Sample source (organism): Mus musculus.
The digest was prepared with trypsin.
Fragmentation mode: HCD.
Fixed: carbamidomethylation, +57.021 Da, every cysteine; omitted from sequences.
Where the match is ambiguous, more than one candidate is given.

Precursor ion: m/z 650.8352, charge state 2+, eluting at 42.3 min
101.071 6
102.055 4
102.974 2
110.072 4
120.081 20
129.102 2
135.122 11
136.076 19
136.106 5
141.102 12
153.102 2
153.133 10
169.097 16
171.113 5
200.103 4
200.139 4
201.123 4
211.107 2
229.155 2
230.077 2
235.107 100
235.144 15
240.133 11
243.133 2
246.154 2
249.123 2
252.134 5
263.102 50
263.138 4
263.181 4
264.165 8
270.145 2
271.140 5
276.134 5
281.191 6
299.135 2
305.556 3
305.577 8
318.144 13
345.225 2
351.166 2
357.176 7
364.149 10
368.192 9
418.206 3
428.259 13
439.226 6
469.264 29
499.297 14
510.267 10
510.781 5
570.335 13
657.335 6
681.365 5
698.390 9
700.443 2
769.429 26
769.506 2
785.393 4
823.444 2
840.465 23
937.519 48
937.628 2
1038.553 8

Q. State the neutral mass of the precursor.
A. 1299.656 Da = 2 × (m/z − 1.00728).

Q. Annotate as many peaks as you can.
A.
  153.133 y1
  281.191 y2
  428.259 y3
  499.297 y4
  570.335 y5
  698.390 y6
  769.429 y7
  840.465 y8
  937.519 y9
  469.264 y9^2
  263.102 b2
  364.149 b3
  135.122 y1-H2O
  136.106 y1-NH3
  263.181 y2-H2O
  264.165 y2-NH3
  681.365 y6-NH3
  823.444 y8-NH3
  510.781 y10-H2O^2
  235.107 a2
  141.102 internal PA-CO
  169.097 internal PA
  200.103 internal AQ
  240.133 internal PAA
  249.123 internal FT
  252.134 internal TPA-H2O
  270.145 internal TPA
  271.140 internal AAQ
  276.134 internal FQ
  368.192 internal PAAQ
  418.206 internal QAAF
  439.226 internal PAAQA
  510.267 internal PAAQAA
  101.071 imm(Q)
  120.081 imm(F)

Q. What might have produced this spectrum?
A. DFTPAAQAAFQK(+6)
Reliability: firm
Alternative assignments: -

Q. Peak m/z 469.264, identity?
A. m/z: 469.264 | Ion: y9^2 | Description: the last 9 residues (PAAQAAFQK), charge 2+

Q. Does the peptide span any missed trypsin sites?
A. Zero.

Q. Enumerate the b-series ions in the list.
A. b2 and b3.